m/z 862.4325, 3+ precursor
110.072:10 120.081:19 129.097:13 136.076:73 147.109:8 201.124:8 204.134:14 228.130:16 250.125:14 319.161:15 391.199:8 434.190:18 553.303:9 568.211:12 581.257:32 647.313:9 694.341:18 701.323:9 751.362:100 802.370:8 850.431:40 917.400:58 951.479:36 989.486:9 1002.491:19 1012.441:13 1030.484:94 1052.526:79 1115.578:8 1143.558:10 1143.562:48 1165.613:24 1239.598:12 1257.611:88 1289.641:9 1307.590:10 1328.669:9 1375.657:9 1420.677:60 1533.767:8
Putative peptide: LSFTHDTDILNYLTTVGLFDDGK
Est. probability: 0.99
Modifications: none
Elemental formula: C117H177N27O39
Share of listed intensity explained: 87%
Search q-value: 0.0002
Observed mass: 2584.276 Da
Annotation: [(110.07, "imm. H"), (120.08, "imm. F"), (136.08, "imm. Y"), (201.12, "b2"), (204.13, "y2"), (319.16, "y3"), (391.20, "int. LNY"), (434.19, "y4"), (581.26, "y5"), (694.34, "y6"), (701.32, "b6"), (751.36, "y7"), (802.37, "b7"), (850.43, "y8"), (917.40, "b8"), (951.48, "y9"), (1002.49, "a9"), (1030.48, "b9"), (1052.53, "y10"), (1115.58, "a10"), (1143.56, "b10"), (1165.61, "y11"), (1239.60, "b11-H2O"), (1257.61, "b11"), (1328.67, "y12"), (1420.68, "b12"), (1533.77, "b13")]

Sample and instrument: enzyme=trypsin.